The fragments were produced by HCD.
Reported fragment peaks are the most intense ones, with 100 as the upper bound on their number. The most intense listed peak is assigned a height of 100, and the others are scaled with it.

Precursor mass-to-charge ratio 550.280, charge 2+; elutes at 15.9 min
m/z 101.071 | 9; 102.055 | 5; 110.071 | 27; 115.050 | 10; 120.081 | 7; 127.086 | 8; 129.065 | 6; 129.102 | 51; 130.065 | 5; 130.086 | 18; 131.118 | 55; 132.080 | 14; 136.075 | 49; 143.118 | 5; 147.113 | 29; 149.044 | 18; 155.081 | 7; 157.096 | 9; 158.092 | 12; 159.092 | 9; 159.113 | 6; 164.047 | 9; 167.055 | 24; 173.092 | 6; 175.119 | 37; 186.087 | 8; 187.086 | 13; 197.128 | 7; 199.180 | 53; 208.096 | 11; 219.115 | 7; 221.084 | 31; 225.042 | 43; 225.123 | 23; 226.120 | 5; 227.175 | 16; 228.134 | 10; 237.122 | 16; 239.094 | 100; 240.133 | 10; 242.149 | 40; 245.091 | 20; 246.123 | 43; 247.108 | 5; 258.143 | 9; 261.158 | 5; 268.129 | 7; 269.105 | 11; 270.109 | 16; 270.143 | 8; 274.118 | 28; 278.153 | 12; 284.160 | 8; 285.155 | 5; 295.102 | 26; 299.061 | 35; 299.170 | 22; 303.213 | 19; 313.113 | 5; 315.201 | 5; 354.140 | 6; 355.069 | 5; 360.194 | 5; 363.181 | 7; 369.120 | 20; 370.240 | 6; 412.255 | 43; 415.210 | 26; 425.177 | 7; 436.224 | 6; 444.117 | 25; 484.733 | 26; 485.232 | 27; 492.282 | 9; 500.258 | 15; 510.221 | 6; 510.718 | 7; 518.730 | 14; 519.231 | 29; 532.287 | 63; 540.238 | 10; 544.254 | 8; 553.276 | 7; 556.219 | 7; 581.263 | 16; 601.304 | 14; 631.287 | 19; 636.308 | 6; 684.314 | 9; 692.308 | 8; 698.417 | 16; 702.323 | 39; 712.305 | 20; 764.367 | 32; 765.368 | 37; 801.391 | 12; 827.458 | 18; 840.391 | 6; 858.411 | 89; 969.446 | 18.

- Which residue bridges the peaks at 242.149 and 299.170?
  The two peaks differ by 57.021; this matches glycine (G), residue mass 57.021.

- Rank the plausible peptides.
  IQGVASEHMK
Confidence: 0.99
Close rivals: none

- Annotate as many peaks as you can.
  m/z 147.113: y1
m/z 278.153: y2
m/z 415.210: y3
m/z 544.254: y4
m/z 631.287: y5
m/z 702.323: y6
m/z 801.391: y7
m/z 858.411: y8
m/z 242.149: b2
m/z 299.170: b3
m/z 129.102: y1-18
m/z 130.086: y1-17
m/z 684.314: y6-18
m/z 969.446: y9-17
m/z 484.733: y9-18^2
m/z 225.123: b2-17
m/z 228.134: internal GVA
m/z 240.133: internal VAS-18
m/z 258.143: internal VAS
m/z 285.155: internal QGV
m/z 354.140: internal SEH
m/z 425.177: internal ASEH
m/z 101.071: imm. Q
m/z 102.055: imm. E
m/z 110.071: imm. H
m/z 485.232: y9-18^2 M+1

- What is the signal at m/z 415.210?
  Peak at m/z 415.210, assigned y3: the last 3 residues (HMK), charge 1+.